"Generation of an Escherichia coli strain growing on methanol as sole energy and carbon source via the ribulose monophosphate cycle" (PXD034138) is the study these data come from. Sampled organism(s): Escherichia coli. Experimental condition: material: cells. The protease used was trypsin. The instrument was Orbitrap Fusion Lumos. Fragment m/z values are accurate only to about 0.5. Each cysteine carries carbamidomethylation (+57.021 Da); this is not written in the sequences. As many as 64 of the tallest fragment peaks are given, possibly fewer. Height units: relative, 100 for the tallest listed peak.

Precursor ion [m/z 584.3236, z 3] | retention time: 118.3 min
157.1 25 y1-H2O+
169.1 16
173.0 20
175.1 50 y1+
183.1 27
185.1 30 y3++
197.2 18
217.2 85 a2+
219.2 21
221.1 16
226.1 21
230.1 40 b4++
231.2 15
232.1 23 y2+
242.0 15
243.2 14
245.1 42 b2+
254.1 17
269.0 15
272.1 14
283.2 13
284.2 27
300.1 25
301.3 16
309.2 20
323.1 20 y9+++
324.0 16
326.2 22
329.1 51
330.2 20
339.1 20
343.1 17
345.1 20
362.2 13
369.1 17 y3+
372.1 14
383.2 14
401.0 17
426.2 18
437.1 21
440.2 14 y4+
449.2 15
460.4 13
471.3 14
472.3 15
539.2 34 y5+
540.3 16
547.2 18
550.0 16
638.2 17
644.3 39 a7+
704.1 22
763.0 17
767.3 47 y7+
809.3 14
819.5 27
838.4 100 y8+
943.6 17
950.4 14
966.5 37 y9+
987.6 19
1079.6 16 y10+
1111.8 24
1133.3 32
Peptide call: PFVDGGVIKAEVVAHGR
Match confidence: secure, 99%
PTMs: none; Theoretical neutral mass: 1749.9526 Da; Matched intensity: 41%; Backbone bonds with an ion: 11 of 16; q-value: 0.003; Protein match: Large ribosomal subunit protein bL21 (rplU, P0AG49); Location: 52-68; Precursor neutral mass: 1749.949 Da; Specificity: one end was not made by the enzyme; Stretches of unproven order: P1-F2, V3-D4, G5-V7, E11-V12